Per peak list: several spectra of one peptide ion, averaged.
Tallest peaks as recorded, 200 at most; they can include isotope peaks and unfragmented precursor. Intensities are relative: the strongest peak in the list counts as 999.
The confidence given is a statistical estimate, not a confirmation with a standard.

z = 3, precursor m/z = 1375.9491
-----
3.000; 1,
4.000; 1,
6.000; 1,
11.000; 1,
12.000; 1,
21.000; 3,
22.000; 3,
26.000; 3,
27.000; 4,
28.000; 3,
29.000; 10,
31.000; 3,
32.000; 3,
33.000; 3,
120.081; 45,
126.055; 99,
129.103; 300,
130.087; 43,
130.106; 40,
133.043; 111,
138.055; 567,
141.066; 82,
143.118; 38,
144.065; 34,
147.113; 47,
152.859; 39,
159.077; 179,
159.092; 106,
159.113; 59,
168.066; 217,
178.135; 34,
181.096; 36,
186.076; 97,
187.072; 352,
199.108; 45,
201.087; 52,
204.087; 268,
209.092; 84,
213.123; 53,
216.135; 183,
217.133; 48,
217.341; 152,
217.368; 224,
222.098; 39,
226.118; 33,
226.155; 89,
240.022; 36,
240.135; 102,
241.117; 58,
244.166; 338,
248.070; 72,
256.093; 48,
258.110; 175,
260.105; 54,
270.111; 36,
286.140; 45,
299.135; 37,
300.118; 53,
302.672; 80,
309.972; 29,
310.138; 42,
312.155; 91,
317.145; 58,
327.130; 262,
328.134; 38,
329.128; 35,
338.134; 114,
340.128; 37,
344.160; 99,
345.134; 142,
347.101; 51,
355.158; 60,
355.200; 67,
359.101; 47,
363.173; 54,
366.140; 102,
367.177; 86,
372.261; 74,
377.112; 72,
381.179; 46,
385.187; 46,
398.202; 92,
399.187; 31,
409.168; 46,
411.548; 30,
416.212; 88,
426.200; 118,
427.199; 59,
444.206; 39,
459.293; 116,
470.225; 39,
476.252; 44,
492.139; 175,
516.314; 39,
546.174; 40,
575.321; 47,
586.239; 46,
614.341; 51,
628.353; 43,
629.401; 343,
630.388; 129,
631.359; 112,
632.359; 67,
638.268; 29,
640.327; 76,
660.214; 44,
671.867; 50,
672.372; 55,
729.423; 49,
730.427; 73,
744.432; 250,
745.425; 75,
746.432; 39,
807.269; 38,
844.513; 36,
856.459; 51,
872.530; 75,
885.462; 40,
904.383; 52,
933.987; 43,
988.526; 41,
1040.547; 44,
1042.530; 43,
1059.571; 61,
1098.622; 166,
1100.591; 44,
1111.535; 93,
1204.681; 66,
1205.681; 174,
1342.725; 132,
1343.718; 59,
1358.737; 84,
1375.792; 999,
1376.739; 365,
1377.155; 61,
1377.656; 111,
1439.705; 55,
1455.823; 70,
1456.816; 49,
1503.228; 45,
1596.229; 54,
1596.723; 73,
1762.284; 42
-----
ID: GEASVC(+57.02)SEDWESGEEFTC(+57.02)TVAHSDLPFPEKN(+0.98)AVSKPK
Match confidence: 90%
Mods: carbamidomethylation on C6, carbamidomethylation on C18 and deamidation on N31
Elemental formula: C177H265N45O65S2
Calculated mass: 4124.8256 Da
Bonds covered: 16 of 36
Order not fixed by the main ion series: G1-E2, C6-D9, E11-D24, P26-F27, P28-E29, A32-V33
Peak assignments:
120.081 imm. F
129.103 y1-H2O
130.087 y1-NH3
130.106 y1-H2O isotope
133.043 imm. C(cam)
147.113 y1
159.077 a2
159.092 imm. W
187.072 b2
226.155 y2-H2O
244.166 y2
258.110 b3
286.140 internal-N(+0.98)AV
317.145 a4
327.130 b4-H2O
328.134 b4-H2O isotope
340.128 internal-HSD
345.134 b4
355.200 internal-PEK
359.101 internal-C(+57.02)SE-H2O
372.261 y3
377.112 internal-C(+57.02)SE
416.212 a5
426.200 b5-H2O
427.199 b5-H2O isotope
444.206 b5
459.293 y4
470.225 internal-PEKN(+0.98)
492.139 internal-C(+57.02)SED
586.239 b6-H2O
614.341 y11-H2O 2+
629.401 y6
640.327 internal-PEKN(+0.98)AV
671.867 y12 2+
672.372 y12 2+ isotope
744.432 y7
745.425 y7 isotope
746.432 y7 2nd isotope
872.530 y8
1098.622 y10
1342.725 y12
1343.718 y12 isotope
1455.823 y13
1456.816 y13 isotope
1503.228 y27 2+
1596.229 y28 2+
1596.723 y28 2+ isotope

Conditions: The sample originates from Escherichia coli. The method of fragmentation was HCD.